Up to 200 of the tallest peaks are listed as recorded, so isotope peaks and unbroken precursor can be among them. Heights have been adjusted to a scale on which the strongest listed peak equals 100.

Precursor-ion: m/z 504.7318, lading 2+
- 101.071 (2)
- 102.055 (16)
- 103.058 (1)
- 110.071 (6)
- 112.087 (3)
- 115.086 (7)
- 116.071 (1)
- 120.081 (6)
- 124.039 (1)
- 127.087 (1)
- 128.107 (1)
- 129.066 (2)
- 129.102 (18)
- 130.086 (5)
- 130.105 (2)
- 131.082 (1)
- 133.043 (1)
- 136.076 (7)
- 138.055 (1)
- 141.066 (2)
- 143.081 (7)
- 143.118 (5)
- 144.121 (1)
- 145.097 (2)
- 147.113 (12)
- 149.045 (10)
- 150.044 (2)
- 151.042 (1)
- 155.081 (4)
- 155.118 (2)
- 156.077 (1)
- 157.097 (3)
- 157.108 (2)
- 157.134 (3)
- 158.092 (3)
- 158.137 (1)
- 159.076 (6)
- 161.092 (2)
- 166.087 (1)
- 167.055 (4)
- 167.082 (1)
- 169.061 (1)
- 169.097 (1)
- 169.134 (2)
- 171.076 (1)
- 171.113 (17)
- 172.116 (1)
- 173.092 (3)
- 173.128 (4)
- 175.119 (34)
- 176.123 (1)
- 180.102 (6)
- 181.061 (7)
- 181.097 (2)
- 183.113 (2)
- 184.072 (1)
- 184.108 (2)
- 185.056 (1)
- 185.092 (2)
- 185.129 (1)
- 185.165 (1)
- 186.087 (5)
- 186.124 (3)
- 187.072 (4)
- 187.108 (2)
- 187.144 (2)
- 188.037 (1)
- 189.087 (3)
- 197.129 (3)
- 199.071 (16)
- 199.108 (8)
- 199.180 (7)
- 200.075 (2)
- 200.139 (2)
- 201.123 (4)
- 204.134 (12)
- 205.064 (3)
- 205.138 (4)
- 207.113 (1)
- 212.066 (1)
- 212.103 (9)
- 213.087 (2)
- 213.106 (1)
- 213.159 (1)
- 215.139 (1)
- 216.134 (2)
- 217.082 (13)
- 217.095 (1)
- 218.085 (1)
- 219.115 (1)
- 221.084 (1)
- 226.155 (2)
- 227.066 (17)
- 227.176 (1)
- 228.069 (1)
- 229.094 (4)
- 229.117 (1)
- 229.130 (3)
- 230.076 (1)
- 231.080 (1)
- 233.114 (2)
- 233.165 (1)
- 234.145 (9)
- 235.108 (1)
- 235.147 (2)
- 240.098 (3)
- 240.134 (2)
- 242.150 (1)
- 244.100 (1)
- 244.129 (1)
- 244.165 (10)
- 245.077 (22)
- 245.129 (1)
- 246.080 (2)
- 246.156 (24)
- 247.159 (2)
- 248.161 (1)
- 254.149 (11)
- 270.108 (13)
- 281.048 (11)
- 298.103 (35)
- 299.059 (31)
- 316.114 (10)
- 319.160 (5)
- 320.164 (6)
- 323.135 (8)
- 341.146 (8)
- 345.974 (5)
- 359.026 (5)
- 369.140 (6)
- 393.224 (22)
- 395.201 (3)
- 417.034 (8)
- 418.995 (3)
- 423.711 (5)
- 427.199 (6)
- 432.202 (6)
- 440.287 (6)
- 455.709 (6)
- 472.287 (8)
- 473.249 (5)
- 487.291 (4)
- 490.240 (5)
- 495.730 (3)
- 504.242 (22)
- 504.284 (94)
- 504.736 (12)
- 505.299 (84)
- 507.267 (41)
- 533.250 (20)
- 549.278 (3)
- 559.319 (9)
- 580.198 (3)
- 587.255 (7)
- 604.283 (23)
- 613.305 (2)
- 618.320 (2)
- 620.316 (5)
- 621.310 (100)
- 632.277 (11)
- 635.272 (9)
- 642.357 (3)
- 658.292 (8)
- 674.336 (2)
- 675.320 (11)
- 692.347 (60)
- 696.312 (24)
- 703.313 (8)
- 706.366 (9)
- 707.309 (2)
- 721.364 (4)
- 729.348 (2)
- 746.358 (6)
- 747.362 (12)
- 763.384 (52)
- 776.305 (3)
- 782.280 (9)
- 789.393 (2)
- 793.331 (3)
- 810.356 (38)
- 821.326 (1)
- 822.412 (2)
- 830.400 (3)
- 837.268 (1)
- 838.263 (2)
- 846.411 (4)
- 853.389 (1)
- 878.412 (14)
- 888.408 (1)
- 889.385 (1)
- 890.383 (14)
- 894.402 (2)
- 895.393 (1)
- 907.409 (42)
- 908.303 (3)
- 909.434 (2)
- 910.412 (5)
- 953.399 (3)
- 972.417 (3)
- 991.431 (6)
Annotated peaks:
m/z 175.119: y1+ +R
m/z 432.202: y3+ +C[Carbamidomethyl]P
m/z 533.250: y4+ +T
m/z 696.312: y5+ +Y
m/z 810.356: y6+ +N
m/z 907.409: y7+ +P
m/z 199.108: b2+ +TP
m/z 157.108: y1-H2O+
m/z 158.092: y1-NH3+
m/z 793.331: y6-NH3+
m/z 890.383: y7-NH3+
m/z 181.097: b2-H2O+
m/z 171.113: a2+
m/z 495.730: precursor-H2O++
m/z 112.087: imm R-NH3
m/z 133.043: imm C(cam)
m/z 136.076: imm Y
m/z 172.116: a2+ 13C
m/z 176.123: y1+ 13C
First choice: TPNYTC[Carbamidomethyl]PR (confidence 0.98)
Formula: C42H65N13O14S; Calculated mass: 1007.4495 Da; Intensity explained: 15%; Backbone bonds with an ion: 6 of 7; Protein match: Nuclear pore complex protein ELYSb (NbELYSb, W6JPR0); Neutral mass: 1007.449 Da
Likely co-fragmented peptide: EDAANNFAR/2 at m/z 504.23, with b2+ 245.077, y2+ 246.156, b3+ 316.114, y3+ 393.224, y4+ 507.267, y5+ 621.310, y6+ 692.347, y7+ 763.384, y8+ 878.412

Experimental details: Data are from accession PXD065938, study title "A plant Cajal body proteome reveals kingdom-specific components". Organism(s): Nicotiana benthamiana. Conditions of this sample: material: leaf nuclear fractions and isolated Cajal bodies; extract: fluorescence-activated sorted nuclei and particles, crosslink reversed; method: label-free, Orbitrap Exploris 480, top20 HCD; pooled peak list. Digest: trypsin. Note that fragments of known charge are reported as if singly charged.